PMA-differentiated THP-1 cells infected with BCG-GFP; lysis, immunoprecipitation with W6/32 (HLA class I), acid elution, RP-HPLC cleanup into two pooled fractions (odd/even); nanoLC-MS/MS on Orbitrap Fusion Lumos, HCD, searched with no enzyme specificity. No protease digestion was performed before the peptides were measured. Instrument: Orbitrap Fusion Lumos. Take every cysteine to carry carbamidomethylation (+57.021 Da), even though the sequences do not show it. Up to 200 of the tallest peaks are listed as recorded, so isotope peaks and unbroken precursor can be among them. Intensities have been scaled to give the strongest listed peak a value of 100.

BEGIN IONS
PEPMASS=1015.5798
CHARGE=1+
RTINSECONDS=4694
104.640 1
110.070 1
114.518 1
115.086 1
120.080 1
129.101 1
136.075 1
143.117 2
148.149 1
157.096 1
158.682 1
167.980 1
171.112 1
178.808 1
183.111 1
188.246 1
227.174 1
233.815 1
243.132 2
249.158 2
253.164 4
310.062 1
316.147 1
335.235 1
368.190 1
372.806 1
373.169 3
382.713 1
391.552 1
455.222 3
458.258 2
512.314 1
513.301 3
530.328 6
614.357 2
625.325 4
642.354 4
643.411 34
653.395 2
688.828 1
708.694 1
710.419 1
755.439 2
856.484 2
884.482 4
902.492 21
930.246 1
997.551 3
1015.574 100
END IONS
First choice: GLSDLRLEL
Chance of being right: 95%
Chemical formula: C44H78N12O15; Calculated mass: 1014.5710 Da; Error: +1.5 ppm; Backbone bonds with an ion: 6 of 8; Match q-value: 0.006
Interpreted peaks: 143.117 a2, 171.112 b2, 243.132 y2-H2O, 316.147 internal LSD, 373.169 b4, 512.314 y4-H2O, 513.301 y4-NH3, 530.328 y4, 614.357 a6, 625.325 b6-NH3, 642.354 b6, 643.411 y5, 755.439 b7, 856.484 a8, 884.482 b8, 1015.574 precursor